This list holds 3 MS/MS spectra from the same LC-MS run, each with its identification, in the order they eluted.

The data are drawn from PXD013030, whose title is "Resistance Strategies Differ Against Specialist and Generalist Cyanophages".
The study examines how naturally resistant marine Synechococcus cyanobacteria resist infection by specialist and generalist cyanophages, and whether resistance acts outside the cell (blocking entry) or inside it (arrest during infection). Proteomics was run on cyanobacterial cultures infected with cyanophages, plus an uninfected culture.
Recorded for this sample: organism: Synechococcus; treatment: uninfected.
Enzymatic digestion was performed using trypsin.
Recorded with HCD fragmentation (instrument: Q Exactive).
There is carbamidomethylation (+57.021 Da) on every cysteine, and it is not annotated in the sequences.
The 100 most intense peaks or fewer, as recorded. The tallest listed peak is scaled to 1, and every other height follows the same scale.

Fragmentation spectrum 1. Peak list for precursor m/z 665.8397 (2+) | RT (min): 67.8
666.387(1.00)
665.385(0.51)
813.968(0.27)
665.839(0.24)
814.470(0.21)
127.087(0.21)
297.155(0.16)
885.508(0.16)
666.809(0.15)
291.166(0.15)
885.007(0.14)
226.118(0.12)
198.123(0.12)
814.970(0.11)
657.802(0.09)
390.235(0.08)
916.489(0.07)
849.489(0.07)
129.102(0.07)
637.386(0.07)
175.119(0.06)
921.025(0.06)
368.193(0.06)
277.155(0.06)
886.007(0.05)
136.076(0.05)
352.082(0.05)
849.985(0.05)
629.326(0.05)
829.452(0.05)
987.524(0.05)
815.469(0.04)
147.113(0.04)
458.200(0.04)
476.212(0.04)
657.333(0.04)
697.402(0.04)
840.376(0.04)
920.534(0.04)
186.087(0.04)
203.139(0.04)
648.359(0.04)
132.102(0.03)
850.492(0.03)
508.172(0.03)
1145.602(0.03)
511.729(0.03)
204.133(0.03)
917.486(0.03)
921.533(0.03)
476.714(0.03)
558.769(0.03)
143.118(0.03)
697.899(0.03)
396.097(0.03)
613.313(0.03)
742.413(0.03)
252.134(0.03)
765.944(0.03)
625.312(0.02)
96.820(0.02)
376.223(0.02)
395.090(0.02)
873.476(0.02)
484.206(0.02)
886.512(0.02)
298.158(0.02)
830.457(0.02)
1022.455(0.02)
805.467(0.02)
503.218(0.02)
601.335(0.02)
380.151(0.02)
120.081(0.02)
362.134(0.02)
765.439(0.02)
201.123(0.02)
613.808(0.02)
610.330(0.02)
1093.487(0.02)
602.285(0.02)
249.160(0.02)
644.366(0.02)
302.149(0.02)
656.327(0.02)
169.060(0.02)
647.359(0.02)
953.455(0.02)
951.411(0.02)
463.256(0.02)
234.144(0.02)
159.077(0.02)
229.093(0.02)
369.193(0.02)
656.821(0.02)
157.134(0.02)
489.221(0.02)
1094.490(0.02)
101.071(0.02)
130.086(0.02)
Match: GQGTASGGAVEGIAR
How sure: good, 90%
Runners-up: none found
Assigned peaks: 101.071 imm Q, 169.060 b(2)-NH3, 175.119 y(1), 186.087 b(2), 644.366 y(6), 657.333 p-NH3++, 665.839 p++, 697.402 y(7)-H2O, 829.452 y(9), 830.457 y(9) M+1, 916.489 y(10), 917.486 y(10) M+1, 987.524 y(11), 1145.602 y(13)

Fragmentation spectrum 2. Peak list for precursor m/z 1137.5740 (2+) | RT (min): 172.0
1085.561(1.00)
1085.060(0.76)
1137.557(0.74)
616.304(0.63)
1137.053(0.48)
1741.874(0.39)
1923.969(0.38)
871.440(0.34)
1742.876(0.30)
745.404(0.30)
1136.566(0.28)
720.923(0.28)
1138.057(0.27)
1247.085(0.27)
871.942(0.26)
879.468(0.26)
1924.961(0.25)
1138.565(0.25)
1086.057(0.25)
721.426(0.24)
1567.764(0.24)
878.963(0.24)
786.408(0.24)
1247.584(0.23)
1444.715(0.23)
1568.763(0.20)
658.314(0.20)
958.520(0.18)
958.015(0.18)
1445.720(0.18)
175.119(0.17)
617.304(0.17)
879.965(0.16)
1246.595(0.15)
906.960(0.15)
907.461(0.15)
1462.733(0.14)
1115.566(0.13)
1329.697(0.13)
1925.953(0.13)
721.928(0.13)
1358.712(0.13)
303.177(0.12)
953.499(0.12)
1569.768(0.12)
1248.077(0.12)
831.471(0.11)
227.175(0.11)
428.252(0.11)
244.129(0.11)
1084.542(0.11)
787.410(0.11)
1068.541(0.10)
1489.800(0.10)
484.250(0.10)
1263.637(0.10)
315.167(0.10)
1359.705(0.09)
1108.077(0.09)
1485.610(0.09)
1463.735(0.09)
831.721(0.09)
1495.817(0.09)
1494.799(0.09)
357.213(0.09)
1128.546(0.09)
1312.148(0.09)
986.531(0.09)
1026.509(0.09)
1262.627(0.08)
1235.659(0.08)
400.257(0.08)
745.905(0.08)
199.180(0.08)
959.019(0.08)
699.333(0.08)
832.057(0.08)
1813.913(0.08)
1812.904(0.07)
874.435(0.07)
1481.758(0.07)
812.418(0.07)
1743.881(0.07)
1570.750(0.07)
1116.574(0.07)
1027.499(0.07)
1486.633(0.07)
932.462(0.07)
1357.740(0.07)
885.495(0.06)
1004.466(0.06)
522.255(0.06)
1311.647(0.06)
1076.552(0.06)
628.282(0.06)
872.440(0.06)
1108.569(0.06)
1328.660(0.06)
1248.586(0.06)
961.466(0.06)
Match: LLLSTDDGETIETVGIPTDQR as its M+1 isotope
How sure: good, 90%
Runners-up: none found
Assigned peaks: 175.119 y(1), 199.180 a(2), 227.175 b(2), 303.177 y(2), 616.304 y(5), 617.304 y(5) M+1, 786.408 y(7), 787.410 y(7) M+1, 986.531 y(9), 1027.499 b(10)-H2O, 1115.566 y(10), 1116.574 y(10) M+1, 1329.697 y(12)

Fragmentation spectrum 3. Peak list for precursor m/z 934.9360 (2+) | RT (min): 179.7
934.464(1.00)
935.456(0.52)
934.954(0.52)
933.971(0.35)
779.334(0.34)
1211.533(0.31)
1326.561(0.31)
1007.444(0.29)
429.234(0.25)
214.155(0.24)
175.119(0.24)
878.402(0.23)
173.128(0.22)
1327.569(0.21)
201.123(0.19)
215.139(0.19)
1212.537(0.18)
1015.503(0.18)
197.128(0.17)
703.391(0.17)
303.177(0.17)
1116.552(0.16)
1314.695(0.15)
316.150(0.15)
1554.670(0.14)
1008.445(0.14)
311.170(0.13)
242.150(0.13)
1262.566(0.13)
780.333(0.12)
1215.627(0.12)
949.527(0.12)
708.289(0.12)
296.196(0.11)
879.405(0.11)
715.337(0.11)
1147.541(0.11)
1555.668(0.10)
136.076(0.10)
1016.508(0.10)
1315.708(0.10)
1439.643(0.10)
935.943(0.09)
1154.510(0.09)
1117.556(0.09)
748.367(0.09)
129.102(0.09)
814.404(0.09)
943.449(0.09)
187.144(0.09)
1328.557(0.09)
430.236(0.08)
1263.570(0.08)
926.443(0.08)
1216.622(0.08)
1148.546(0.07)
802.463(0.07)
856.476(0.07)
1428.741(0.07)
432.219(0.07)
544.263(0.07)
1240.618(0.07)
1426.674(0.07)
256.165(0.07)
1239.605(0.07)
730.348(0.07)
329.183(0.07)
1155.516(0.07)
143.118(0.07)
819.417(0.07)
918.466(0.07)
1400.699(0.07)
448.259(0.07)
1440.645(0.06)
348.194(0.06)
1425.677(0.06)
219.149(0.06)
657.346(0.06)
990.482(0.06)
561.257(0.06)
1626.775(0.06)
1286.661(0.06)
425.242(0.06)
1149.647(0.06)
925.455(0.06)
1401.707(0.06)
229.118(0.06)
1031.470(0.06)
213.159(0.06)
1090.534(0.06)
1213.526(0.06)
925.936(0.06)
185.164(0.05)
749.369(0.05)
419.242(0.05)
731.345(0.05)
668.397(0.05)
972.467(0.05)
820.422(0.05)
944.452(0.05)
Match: ITVDLDGFEVAM(ox)EEQR as its M+1 isotope
How sure: good, 90%
Runners-up: none found
Assigned peaks: 175.119 y(1), 187.144 a(2), 197.128 b(2)-H2O, 215.139 b(2), 296.196 b(3)-H2O, 303.177 y(2), 316.150 internal TVD, 429.234 b(4), 430.236 b(4) M+1, 432.219 y(3), 561.257 y(4), 657.346 b(6), 715.337 y(6)-CH4SO, 779.334 y(6), 780.333 y(6) M+1, 814.404 y(7)-CH4SO, 878.402 y(7), 879.405 y(7) M+1, 943.449 y(8)-CH4SO, 944.452 y(8)-CH4SO M+1, 972.467 b(9)-H2O, 990.482 b(9), 1007.444 y(8), 1008.445 y(8) M+1, 1147.541 y(10)-CH4SO, 1148.546 y(10)-CH4SO M+1, 1154.510 y(9), 1155.516 y(9) M+1, 1211.533 y(10), 1212.537 y(10) M+1, 1262.566 y(11)-CH4SO, 1263.570 y(11)-CH4SO M+1, 1326.561 y(11), 1327.569 y(11) M+1, 1439.643 y(12), 1440.645 y(12) M+1, 1554.670 y(13), 1555.668 y(13) M+1